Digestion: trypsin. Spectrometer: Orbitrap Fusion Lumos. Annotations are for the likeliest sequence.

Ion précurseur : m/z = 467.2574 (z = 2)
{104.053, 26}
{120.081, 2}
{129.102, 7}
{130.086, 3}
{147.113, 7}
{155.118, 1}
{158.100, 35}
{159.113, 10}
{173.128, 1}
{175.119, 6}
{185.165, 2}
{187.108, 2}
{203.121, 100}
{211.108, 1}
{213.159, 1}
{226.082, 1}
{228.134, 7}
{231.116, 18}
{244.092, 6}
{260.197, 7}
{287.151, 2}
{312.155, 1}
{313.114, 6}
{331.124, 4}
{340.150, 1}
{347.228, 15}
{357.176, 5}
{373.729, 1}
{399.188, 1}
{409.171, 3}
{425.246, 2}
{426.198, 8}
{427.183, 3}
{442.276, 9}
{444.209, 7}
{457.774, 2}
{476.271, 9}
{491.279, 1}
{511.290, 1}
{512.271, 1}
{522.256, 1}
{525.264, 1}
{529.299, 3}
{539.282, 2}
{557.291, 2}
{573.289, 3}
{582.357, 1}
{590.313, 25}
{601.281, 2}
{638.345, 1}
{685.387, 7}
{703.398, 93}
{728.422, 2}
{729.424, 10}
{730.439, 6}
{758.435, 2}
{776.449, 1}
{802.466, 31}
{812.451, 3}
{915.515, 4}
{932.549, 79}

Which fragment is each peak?
y(1) +K (147.113), y(2) +L (260.197), y(3) +S (347.228), y(4) +E (476.271), y(5) +N (590.313), y(6) +L (703.398), y(7) +V (802.466), b(2) +MV (231.116), y(1)-18 (129.102), y(1)-17 (130.086), y(5)-17 (573.289), y(5)-17^2 (287.151), y(6)-18 (685.387), a(2) (203.121), internal VL-28 (185.165), internal VL (213.159), internal NE-18 (226.082), internal LN (228.134), internal NE (244.092), internal NES-18 (313.114), internal NES (331.124), internal LNE (357.176), internal LNES (444.209), M immonium (104.053)

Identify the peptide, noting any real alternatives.
MVLNESLK (confidence 99%)